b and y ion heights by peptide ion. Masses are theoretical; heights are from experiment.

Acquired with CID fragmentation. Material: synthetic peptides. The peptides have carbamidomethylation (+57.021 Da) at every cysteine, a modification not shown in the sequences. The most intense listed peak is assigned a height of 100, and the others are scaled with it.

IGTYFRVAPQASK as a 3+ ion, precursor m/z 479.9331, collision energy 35
[
147.113, 1% = y1
171.113, 5% = b2
217.124, 1% = y4++
234.145, 1% = y2
265.650, 3% = y5++
272.160, 2% = b3
301.169, 1% = y6++
305.182, 1% = y3
350.703, 1% = y7++
369.700, 1% = b6++
419.235, 1% = b7++
428.754, 2% = y8++
433.241, 1% = y4
435.224, 1% = b4
454.753, 9% = b8++
502.288, 8% = y9++
503.279, 1% = b9++
530.293, 17% = y5
567.309, 1% = b10++
582.292, 1% = b5
583.819, 20% = y10++
601.330, 2% = y6
602.827, 1% = b11++
634.343, 64% = y11++
646.343, 2% = b12++
662.854, 100% = y12++
700.399, 1% = y7
738.393, 1% = b6
837.462, 1% = b7
856.500, 1% = y8
908.499, 1% = b8
]

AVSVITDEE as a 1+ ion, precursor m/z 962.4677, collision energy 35
[
277.103, 1% = y2
357.213, 12% = b4
392.130, 1% = y3
470.297, 45% = b5
493.178, 17% = y4
571.345, 27% = b6
606.262, 60% = y5
686.372, 67% = b7
705.330, 28% = y6
792.362, 43% = y7
815.415, 100% = b8
891.431, 1% = y8
]

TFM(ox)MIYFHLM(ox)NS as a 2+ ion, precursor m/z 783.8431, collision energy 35
[
220.093, 1% = y2
249.123, 2% = b2
367.128, 6% = y3
396.159, 12% = b3
464.205, 4% = y7++
480.212, 7% = y4
520.747, 3% = y8++
527.199, 21% = b4
544.241, 5% = b8++
586.267, 7% = y9++
600.783, 12% = b9++
617.271, 30% = y5
640.283, 38% = b5
659.785, 62% = y10++
674.300, 30% = b10++
731.322, 61% = b11++
733.319, 18% = y11++
764.340, 43% = y6
803.347, 18% = b6
927.403, 100% = y7
950.415, 18% = b7
1040.487, 20% = y8
1087.474, 13% = b8
1171.527, 24% = y9
1200.558, 16% = b9
1318.563, 12% = y10
1347.593, 34% = b10
]

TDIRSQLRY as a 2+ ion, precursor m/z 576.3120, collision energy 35
[
182.081, 1% = y1
217.082, 1% = b2
243.637, 1% = b4++
290.166, 1% = y4++
330.166, 1% = b3
333.682, 1% = y5++
338.182, 1% = y2
411.733, 1% = y6++
451.266, 1% = y3
468.275, 100% = y7++
485.775, 2% = b8++
486.267, 2% = b4
525.788, 1% = y8++
579.325, 1% = y4
666.357, 2% = y5
701.358, 1% = b6
814.442, 1% = b7
822.458, 1% = y6
935.542, 1% = y7
970.543, 1% = b8
]

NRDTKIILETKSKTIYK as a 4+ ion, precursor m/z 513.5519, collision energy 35
[
147.113, 1% = y1
212.134, 2% = y3++
218.139, 1% = y5+++
243.473, 2% = b6+++
244.117, 4% = b4++
247.150, 1% = y6+++
271.151, 2% = b2
281.168, 1% = b7+++
308.164, 3% = b5++
310.176, 3% = y2
323.531, 1% = y8+++
364.706, 15% = b6++
370.221, 7% = y6++
386.178, 100% = b3
395.559, 1% = b10+++
404.240, 2% = y10+++
421.248, 8% = b7++
423.260, 2% = y3
438.258, 2% = b11+++
441.934, 7% = y11+++
467.268, 3% = b12+++
477.790, 3% = b8++
479.629, 15% = y12+++
484.792, 31% = y8++
487.226, 13% = b4
522.327, 4% = y13+++
524.308, 5% = y4
542.311, 8% = b9++
543.649, 4% = b14+++
549.314, 4% = y9++
556.010, 81% = y14+++
581.344, 8% = b15+++
592.835, 8% = b10++
594.352, 4% = y15+++
605.856, 37% = y10++
615.321, 19% = b5
635.698, 21% = b16+++
646.386, 7% = y16+++
652.403, 2% = y5
656.883, 6% = b11++
662.398, 56% = y11++
700.399, 3% = b12++
718.940, 68% = y12++
728.405, 4% = b6
739.435, 9% = y6
764.446, 1% = b13++
833.511, 1% = y14++
841.489, 1% = b7
867.530, 1% = y7
871.512, 1% = b15++
953.044, 1% = b16++
954.573, 1% = b8
968.578, 2% = y8
1083.616, 1% = b9
1097.620, 1% = y9
1210.704, 1% = y10
]

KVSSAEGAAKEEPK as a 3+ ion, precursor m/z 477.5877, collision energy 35
[
147.113, 2% = y1
187.108, 1% = y3++
228.171, 4% = b2
237.140, 1% = b5++
244.166, 41% = y2
301.661, 1% = b6++
315.676, 2% = y5++
330.172, 1% = b7++
365.690, 1% = b8++
373.208, 3% = y3
401.209, 1% = b9++
402.235, 1% = b4
415.224, 36% = y8++
473.272, 1% = b5
502.251, 6% = y4
529.777, 4% = b11++
558.780, 7% = y11++
630.346, 6% = y5
642.825, 9% = b13++
651.830, 100% = y13++
659.336, 4% = b7
701.383, 8% = y6
730.373, 6% = b8
772.420, 2% = y7
801.410, 8% = b9
829.441, 7% = y8
929.505, 1% = b10
958.484, 2% = y9
1029.521, 1% = y10
1058.548, 1% = b11
1116.553, 1% = y11
1187.590, 1% = b12
1203.585, 1% = y12
]

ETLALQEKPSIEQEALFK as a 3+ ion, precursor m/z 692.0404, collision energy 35
[
231.098, 1% = b2
239.655, 1% = y4++
294.181, 5% = y2
344.182, 1% = b3
368.205, 2% = y6++
407.265, 4% = y3
415.219, 3% = b4
432.727, 2% = y7++
457.253, 1% = b8++
478.302, 4% = y4
489.269, 3% = y8++
528.303, 4% = b5
532.785, 1% = y9++
549.295, 1% = b10++
581.311, 35% = y10++
607.345, 5% = y5
645.359, 23% = y11++
656.361, 4% = b6
670.359, 5% = b12++
709.880, 40% = y12++
734.388, 1% = b13++
735.404, 12% = y6
773.909, 100% = y13++
785.404, 4% = b7
798.909, 1% = b14++
830.451, 75% = y14++
834.428, 2% = b15++
864.446, 16% = y7
865.970, 26% = y15++
890.970, 1% = b16++
913.499, 5% = b8
964.504, 3% = b17++
973.036, 1% = y17++
977.530, 2% = y8
1010.552, 1% = b9
1064.562, 2% = y9
1097.584, 1% = b10
1161.615, 7% = y10
1210.668, 1% = b11
1339.710, 1% = b12
]

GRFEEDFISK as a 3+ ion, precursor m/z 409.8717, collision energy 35
[
147.113, 8% = y1
174.118, 2% = y3++
181.103, 1% = b3++
214.130, 10% = b2
234.145, 37% = y2
245.624, 15% = b4++
247.652, 28% = y4++
305.166, 19% = y5++
310.145, 47% = b5++
347.229, 72% = y3
361.198, 8% = b3
367.659, 43% = b6++
369.687, 7% = y6++
434.208, 2% = y7++
441.193, 100% = b7++
490.241, 22% = b4
494.297, 48% = y4
497.735, 30% = b8++
507.743, 4% = y8++
541.251, 10% = b9++
585.793, 3% = y9++
609.324, 46% = y5
619.283, 13% = b5
734.310, 14% = b6
738.367, 8% = y6
881.379, 5% = b7
994.463, 1% = b8
1014.478, 1% = y8
]

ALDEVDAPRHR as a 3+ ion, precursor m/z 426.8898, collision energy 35
[
175.119, 1% = y1
185.128, 8% = b2
283.169, 1% = y4++
300.155, 2% = b3
312.178, 1% = y2
318.688, 7% = y5++
376.202, 2% = y6++
425.736, 1% = y7++
429.198, 1% = b4
468.279, 1% = y3
484.246, 1% = b9++
490.257, 4% = y8++
528.266, 1% = b5
547.771, 100% = y9++
552.775, 1% = b10++
565.332, 1% = y4
604.313, 2% = y10++
636.369, 1% = y5
643.293, 1% = b6
714.330, 1% = b7
]